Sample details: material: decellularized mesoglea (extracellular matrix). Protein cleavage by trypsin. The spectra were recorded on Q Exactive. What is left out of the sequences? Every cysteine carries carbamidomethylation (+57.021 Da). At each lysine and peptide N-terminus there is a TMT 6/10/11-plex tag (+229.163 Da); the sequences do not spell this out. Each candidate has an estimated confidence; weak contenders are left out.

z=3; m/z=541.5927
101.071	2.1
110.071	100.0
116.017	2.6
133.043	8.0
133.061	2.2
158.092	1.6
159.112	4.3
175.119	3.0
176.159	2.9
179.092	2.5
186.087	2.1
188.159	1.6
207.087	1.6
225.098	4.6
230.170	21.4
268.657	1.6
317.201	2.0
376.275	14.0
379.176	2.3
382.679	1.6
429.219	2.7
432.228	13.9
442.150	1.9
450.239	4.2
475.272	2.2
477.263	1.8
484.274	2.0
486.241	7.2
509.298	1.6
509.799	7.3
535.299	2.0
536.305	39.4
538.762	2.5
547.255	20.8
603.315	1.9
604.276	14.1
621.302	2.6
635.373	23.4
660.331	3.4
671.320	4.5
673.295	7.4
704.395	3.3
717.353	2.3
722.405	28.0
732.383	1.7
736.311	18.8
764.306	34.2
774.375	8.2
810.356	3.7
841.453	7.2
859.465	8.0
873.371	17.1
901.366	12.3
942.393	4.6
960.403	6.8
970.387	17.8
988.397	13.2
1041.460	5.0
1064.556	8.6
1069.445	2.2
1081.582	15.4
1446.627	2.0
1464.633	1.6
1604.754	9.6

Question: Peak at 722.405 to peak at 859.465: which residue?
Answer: Gap: 137.060 | Match: histidine (H) | Residue mass: 137.059

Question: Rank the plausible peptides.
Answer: SDDGCHSVCK
Probability: 0.99

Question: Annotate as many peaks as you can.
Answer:
376.275,y1
536.305,y2
268.657,y2(2+)
635.373,y3
722.405,y4
859.465,y5
538.762,y7(2+)
317.201,b1
432.228,b2
547.255,b3
604.276,b4
764.306,b5
901.366,b6
988.397,b7
704.395,y4-H2O
841.453,y5-H2O
970.387,b7-H2O
736.311,a5
873.371,a6
960.403,a7
207.087,int HS-H2O
225.098,int HS
442.150,int GCHS
110.071,imm H
133.043,imm C(cam)
230.170,tag ion